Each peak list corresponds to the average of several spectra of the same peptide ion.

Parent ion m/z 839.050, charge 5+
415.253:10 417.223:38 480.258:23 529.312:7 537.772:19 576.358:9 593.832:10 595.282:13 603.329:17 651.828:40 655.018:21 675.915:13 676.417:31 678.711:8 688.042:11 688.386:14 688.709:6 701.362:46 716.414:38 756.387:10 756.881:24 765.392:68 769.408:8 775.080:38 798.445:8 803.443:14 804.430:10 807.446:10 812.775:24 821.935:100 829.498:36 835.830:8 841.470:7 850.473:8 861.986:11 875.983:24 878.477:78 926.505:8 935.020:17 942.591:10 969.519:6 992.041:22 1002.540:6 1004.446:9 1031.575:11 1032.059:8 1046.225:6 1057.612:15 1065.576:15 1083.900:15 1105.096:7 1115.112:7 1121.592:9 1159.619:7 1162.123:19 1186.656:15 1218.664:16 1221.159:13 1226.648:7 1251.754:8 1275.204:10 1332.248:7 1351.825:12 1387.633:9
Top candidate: RPYSVILLDEVEKAHPDVFNILLQVLDDGRLTDGQGR
Probability correct: 99%
Other candidates: none in contention
Formula: C186H300N52O58
Calculated mass: 4190.2124 Da
Explained intensity: 82%
Taxon: Escherichia coli
Interpreted peaks: 480.26 y9^2; 537.77 y10^2; 595.28 y11^2; 651.83 y12^2; 701.36 y13^2; 765.39 y14^2; 821.94 y15^2; 878.48 y16^2; 935.02 y17^2; 992.04 y18^2; 1065.58 y19^2; 1115.11 y20^2; 1221.16 y22^2; 926.51 y25^3; 969.52 y26^3; 1002.54 y27^3; 1083.90 y29^3; 1121.59 y30^3; 417.22 b3; 603.33 b5; 716.41 b6; 829.50 b7; 415.25 b7^2; 942.59 b8; 1057.61 b9; 529.31 b9^2; 1186.66 b10; 593.83 b10^2; 875.98 b15^2; 655.02 b17^3; 688.04 b18^3; 1105.10 b19^2; 1162.12 b20^2; 775.08 b20^3; 1218.66 b21^2; 812.78 b21^3; 1275.20 b22^2; 850.47 b22^3; 756.39 y14-H2O^2; 756.88 y14-NH3^2; 798.45 b14-H2O^2; 688.39 b18^3 isotope; 688.71 b18^3 2nd isotope

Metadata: The sample was sourced from Escherichia coli. Peptides were fragmented with HCD.